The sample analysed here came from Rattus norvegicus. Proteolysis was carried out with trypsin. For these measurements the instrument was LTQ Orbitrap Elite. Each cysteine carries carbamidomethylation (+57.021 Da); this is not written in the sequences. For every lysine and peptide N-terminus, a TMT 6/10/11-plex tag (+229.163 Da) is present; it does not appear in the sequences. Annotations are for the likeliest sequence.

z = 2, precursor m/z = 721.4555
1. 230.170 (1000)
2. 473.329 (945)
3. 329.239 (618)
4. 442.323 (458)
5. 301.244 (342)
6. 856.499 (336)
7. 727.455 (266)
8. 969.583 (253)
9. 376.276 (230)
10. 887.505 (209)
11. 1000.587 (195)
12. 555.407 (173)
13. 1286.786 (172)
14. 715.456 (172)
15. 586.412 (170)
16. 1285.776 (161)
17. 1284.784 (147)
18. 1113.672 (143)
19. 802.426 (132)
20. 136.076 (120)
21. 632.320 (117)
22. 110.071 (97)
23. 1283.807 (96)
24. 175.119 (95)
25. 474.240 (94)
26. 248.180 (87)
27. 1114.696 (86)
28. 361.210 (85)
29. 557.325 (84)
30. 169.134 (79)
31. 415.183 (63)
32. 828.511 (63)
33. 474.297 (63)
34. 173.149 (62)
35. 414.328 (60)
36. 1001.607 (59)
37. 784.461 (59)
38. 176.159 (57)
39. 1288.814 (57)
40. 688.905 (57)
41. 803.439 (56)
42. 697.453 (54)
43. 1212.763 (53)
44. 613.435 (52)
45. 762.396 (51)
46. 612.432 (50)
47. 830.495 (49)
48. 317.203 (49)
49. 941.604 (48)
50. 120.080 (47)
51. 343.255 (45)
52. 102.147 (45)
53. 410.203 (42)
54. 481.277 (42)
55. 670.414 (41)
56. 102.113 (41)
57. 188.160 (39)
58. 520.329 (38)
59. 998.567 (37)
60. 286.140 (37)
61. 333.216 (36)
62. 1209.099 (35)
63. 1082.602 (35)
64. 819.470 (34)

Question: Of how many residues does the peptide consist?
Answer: It has 9 residues.

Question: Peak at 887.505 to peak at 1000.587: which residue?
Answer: The spacing of 113.082 matches leucine or isoleucine (L/I), whose residue mass is 113.084.

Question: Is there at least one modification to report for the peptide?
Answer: No reportable modification.

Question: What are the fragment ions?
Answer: 376.276: y1 | 473.329: y2 | 586.412: y3 | 715.456: y4 | 887.505: y6 | 1000.587: y7 | 1113.672: y8 | 329.239: b1 | 442.323: b2 | 555.407: b3 | 612.432: b4 | 727.455: b5 | 856.499: b6 | 969.583: b7 | 301.244: a1 | 414.328: a2 | 286.140: internal LGD | 415.183: internal LGDE | 230.170: intact tag

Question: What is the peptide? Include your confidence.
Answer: VILGDELPK (very high, 99%)

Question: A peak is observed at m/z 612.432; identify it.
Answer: Assignment for m/z 612.432: b4, i.e. the first 4 residues (VILG), charge 1+.

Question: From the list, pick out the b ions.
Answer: b1, b2, b3, b4, b5, b6 and b7.

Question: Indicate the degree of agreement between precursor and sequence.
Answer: Calc. m/z 721.4552, error +0.5 ppm.